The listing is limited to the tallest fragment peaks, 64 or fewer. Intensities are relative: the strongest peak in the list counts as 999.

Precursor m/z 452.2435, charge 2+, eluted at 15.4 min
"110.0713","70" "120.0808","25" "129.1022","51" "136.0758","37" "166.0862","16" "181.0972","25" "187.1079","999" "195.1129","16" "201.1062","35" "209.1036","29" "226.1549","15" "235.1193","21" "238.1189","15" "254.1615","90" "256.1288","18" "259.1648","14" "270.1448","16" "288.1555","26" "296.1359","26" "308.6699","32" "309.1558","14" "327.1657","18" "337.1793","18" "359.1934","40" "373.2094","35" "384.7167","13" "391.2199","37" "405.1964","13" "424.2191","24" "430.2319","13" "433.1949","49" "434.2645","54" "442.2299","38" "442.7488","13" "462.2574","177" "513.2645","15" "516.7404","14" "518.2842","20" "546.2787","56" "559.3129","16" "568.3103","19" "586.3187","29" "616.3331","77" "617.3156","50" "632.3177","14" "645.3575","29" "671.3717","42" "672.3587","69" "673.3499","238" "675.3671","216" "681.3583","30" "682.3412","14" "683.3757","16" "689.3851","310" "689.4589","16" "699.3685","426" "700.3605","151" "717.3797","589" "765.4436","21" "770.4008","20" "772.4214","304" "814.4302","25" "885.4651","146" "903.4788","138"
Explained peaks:
* 187.1079 = y2
* 288.1555 = y3
* 442.2299 = y5
* 513.2645 = y6
* 254.1615 = b2
* 391.2199 = b3
* 462.2574 = b4
* 559.3129 = b5
* 616.3331 = b6
* 308.6699 = b6^2
* 717.3797 = b7
* 359.1934 = b7^2
* 814.4302 = b8
* 270.1448 = y3-H2O
* 327.1657 = y4-H2O
* 424.2191 = y5-H2O
* 632.3177 = y7-H2O
* 373.2094 = b3-H2O
* 699.3685 = b7-H2O
* 434.2645 = a4
* 689.3851 = a7
* 903.4788 = parent
* 209.1036 = HA internal
* 235.1193 = PH internal
* 238.1189 = PGT-H2O internal
* 256.1288 = PGT internal
* 110.0713 = Imm-H
Ranking: {"RPHAPGTPA": "confident"}
Modifications: none | Calculated monoisotopic mass: 902.4722 Da | Share of listed intensity explained: 64% | Bond coverage: 7 of 8 | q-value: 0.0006 | Source protein: ATP-dependent RNA helicase DDX54 (DDX54, Q8TDD1) | Species: Homo sapiens | Precursor neutral mass: 902.472 Da | Order not shown by the fragments: R1-P2

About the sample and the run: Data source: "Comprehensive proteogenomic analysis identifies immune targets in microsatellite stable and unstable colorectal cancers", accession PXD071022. The material is from Homo sapiens. Conditions of this sample: material: primary tumor tissue (colon); clinical group: colorectal adenocarcinoma; extract: HLA class I peptides (W6/32 immunoprecipitation). There was no protease digestion in this experiment. Measured on Orbitrap Ascend.